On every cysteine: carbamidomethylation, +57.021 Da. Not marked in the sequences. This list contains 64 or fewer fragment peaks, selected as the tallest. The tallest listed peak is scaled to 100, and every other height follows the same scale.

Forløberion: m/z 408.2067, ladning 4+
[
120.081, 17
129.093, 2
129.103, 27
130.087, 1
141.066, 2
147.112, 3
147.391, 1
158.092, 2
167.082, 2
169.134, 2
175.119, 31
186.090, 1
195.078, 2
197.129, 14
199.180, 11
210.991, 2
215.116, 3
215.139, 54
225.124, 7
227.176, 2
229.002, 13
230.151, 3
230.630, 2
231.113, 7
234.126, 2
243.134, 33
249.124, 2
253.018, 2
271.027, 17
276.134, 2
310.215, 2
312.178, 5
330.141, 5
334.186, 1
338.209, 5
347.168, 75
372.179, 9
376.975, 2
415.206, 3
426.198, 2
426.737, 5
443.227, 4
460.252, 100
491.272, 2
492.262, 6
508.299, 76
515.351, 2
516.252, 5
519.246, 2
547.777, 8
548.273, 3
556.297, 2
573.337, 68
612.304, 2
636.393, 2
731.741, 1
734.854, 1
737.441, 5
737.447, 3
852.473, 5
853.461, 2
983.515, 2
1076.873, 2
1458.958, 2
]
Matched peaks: y4 at 508.299; a2 at 215.139; b2 at 243.134; y1 at 175.119; Imm-F at 120.081; b3 at 372.179; y9-NH3^2 at 547.777; b2-H2O at 225.124; y8^2 at 492.262; y2 at 312.178; y7 at 852.473; y7^2 at 426.737; y6 at 737.441; y5 at 636.393; y1-NH3 at 158.092; y4-NH3 at 491.272; y9^2 at 556.297; y8 at 983.515; b4 at 519.246; int(PVH) at 334.186
Candidate sequences: {"LEEFQMDTKPVHR": "secure"}
Formula: C71H112N20O22S; Calculated monoisotopic mass: 1628.7981 Da; Matched intensity: 40%; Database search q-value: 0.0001; Organism: Trichoplusia ni; Stretches of unproven order: L1-E2, P10-V11

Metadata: Organisms in this study: Spodoptera frugiperda and Trichoplusia ni. Recorded for this sample: strain: High Five; material: cells; extract: tryptic peptides, high pH reversed-phase prefractionated; method: MaxQuant Andromeda peak list, HCD FTMS. Proteins were subjected to digestion with trypsin. Multiply charged fragments may be listed at their singly charged m/z, since the data were charge-deconvoluted.